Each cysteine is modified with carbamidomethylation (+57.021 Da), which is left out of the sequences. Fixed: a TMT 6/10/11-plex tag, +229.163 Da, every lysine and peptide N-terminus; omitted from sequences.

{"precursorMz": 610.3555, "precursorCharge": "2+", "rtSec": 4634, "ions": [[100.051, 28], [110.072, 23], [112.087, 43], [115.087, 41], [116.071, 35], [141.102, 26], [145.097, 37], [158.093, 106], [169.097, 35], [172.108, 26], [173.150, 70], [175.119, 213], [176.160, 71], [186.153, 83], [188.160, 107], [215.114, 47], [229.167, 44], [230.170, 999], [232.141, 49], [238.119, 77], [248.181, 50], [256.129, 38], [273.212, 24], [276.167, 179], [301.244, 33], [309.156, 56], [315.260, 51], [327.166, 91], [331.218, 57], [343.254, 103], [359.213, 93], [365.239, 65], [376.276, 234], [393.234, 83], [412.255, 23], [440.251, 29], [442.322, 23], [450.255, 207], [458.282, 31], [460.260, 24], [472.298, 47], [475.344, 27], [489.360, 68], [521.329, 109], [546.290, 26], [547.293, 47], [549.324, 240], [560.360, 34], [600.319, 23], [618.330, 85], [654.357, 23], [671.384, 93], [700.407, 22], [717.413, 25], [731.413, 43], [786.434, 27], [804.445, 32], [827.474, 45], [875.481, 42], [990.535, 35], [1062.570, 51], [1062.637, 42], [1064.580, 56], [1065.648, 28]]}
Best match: YGVPASAIGR [0.99]
Chemical formula: C52[13C]4H91N14[15N]O15 | Error: +3.3 ppm | Matched intensity: 54% | Backbone bonds with an ion: 8 of 9 | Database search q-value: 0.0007
Peak labels: 112.087 = imm(R-NH3) | 158.093 = y1-NH3 | 175.119 = y1 | 215.114 = y2-NH3 | 230.170 = intact tag | 232.141 = y2 | 238.119 = internal PAS-H2O | 256.129 = internal PAS | 327.166 = internal PASA | 365.239 = a1 | 393.234 = b1 | 440.251 = internal PASAI | 450.255 = b2 | 521.329 = a3 | 549.324 = b3 | 654.357 = y7-NH3 | 671.384 = y7 | 717.413 = b5 | 786.434 = b6-H2O | 804.445 = b6 | 827.474 = y9 | 875.481 = b7

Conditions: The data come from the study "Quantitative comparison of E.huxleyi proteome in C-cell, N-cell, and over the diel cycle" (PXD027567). Organism(s): Emiliania huxleyi. The enzyme used for digestion was trypsin. Fragmentation was carried out by HCD, with Q Exactive HF as the instrument.